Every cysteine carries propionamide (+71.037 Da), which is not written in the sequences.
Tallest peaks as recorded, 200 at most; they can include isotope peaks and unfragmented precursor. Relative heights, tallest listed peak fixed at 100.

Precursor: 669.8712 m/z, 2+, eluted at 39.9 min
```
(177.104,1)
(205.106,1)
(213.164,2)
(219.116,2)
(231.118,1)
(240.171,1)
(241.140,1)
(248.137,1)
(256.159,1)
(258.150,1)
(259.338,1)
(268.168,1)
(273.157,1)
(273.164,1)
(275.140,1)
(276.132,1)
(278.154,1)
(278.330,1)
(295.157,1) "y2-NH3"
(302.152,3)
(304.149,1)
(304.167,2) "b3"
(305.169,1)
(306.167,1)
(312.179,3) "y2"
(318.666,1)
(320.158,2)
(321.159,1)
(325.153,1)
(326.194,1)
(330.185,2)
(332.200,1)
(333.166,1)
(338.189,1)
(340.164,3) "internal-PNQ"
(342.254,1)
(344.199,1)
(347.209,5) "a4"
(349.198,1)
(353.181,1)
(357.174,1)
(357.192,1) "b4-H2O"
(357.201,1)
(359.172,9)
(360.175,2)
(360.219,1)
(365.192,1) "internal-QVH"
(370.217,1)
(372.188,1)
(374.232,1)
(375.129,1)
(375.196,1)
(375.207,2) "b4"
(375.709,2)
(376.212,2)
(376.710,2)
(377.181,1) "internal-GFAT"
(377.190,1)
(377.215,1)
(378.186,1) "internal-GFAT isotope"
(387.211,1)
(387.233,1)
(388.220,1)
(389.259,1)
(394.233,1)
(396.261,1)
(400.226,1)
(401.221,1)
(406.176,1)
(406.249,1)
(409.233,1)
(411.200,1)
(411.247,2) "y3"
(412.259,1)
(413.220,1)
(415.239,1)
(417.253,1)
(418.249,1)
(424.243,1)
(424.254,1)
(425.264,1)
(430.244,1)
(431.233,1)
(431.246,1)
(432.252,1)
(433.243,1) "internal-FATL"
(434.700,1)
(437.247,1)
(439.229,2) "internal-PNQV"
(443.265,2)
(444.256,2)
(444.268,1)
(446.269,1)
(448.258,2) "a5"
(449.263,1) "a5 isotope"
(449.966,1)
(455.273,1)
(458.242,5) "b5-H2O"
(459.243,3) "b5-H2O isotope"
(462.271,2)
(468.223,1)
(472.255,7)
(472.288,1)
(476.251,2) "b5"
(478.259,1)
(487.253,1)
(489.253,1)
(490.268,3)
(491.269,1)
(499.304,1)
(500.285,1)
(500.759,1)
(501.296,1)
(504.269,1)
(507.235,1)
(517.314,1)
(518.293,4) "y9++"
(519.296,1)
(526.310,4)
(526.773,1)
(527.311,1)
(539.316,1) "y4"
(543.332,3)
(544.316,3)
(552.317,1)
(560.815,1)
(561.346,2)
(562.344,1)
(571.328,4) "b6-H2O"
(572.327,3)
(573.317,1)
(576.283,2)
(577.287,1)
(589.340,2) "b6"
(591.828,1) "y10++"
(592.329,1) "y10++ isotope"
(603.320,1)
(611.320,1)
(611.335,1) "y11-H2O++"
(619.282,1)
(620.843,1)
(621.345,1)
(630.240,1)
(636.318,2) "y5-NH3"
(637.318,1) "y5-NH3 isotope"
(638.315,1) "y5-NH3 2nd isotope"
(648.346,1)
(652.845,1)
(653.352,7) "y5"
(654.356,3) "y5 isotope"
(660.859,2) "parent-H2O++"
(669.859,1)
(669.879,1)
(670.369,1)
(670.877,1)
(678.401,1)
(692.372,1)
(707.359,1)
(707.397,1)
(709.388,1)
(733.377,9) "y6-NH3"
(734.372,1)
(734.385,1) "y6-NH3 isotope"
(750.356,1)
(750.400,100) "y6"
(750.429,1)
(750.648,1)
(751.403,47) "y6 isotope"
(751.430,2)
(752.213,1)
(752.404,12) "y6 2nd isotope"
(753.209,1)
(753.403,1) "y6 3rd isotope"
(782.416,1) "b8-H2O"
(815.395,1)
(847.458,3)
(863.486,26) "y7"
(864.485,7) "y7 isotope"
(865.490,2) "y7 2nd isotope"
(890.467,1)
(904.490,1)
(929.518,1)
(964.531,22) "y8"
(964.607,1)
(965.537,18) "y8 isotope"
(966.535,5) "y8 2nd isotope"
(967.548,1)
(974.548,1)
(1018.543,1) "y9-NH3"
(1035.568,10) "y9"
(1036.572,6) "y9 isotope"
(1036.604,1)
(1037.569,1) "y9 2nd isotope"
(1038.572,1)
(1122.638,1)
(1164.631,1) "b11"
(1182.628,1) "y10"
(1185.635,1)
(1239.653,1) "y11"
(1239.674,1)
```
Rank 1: VGFATLPNQVHR
Match probability: 0.99
Error: +5.5 ppm; Bonds covered: 11 of 11; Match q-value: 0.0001; Termini: one end was not made by the enzyme; Residues the ladder does not order: none

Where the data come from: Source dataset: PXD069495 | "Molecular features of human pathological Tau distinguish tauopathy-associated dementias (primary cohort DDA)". Species: Homo sapiens. Recorded for this sample: material: cerebral cortex; clinical group: Alzheimer disease; extract: sarkosyl-insoluble fraction. Proteolysis: trypsin. Mass spectrometer: timsTOF Pro.